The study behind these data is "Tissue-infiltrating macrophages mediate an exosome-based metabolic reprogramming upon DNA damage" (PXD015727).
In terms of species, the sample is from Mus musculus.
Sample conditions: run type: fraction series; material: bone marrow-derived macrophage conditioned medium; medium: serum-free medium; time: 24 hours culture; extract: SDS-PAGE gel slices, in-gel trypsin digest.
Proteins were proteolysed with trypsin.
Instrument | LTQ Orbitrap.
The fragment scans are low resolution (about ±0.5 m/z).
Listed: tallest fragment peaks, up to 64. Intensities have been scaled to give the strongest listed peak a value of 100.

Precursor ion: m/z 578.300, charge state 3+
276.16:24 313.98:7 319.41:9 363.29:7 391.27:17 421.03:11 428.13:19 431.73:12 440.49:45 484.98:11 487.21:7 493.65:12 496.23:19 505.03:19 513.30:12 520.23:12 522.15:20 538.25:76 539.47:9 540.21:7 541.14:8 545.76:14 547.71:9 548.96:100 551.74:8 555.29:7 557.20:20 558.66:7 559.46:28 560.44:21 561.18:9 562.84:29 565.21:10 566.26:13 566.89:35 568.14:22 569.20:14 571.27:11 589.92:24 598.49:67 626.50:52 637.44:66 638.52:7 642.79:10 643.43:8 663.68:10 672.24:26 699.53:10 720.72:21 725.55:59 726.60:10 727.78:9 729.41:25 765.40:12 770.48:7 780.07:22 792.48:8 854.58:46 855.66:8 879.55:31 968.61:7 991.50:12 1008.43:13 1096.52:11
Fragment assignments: 276.16 -> y2, 313.98 -> b5++, 319.41 -> y5++, 363.29 -> b6++, 391.27 -> y3, 428.13 -> b7++, 440.49 -> y7++, 484.98 -> b8++, 505.03 -> y8++, 513.30 -> b4, 538.25 -> y4, 548.96 -> b9++, 598.49 -> b10++, 626.50 -> b5, 637.44 -> y5, 638.52 -> y5 13C, 672.24 -> b11++, 725.55 -> b6, 726.60 -> b6 13C, 729.41 -> b12++, 765.40 -> y6, 780.07 -> b13++, 854.58 -> b7, 855.66 -> b7 13C, 879.55 -> y7, 968.61 -> b8, 991.50 -> y8-NH3, 1008.43 -> y8
Best candidate: [+57.0215]-IRADIVENQVM[+15.9949]DTR
Confidence in the match: 0.60
Also possible: IRAD[+57.0215]IVENQVM[+15.9949]DTR 0.05; another sequence or form 0.35
The site of the modification is ambiguous.
Precursor neutral mass: 1731.878 Da